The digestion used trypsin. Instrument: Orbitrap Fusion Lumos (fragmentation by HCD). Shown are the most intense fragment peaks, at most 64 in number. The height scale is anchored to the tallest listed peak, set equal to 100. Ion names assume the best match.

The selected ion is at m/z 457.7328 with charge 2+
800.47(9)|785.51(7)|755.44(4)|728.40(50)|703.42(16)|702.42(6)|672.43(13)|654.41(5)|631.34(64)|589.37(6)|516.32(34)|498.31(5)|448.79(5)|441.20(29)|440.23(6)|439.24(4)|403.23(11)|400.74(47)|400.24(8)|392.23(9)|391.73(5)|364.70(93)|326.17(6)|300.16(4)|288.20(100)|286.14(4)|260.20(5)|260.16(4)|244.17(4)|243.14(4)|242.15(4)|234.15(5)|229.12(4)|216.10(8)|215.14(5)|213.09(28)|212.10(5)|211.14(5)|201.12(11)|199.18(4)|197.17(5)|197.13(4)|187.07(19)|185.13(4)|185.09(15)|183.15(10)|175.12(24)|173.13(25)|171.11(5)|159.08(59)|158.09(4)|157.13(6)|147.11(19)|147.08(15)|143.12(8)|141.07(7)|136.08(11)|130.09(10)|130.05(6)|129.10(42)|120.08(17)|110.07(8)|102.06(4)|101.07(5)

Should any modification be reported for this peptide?
None.

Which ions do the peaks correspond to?
175.12 (y_1 +R), 288.20 (y_2 +I), 403.23 (y_3 +D), 516.32 (y_4 +L), 631.34 (y_5 +D), 728.40 (y_6 +P), 364.70 (y_6(2+)), 187.07 (b_2 +DA), 158.09 (y_1-NH3), 498.31 (y_4-H2O), 159.08 (a_2), 185.09 (int(PD-CO)), 201.12 (int(DL-CO)), 213.09 (int(PD)), 229.12 (int(DL)), 326.17 (int(PDL)), 441.20 (int(PDLD))

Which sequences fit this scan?
- DAPDLDIR	0.99

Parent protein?
Heat shock protein 90-6, mitochondrial (HSP90-6, F4JFN3), residues 149 to 156 (other genes whose proteins hold it: 4).

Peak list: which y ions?
y1, y2, y3, y4, y5 and y6.

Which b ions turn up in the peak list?
b2.

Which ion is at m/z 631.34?
m/z 631.34 is assigned as y_5, that is, the last 5 residues (DLDIR), charge 1+.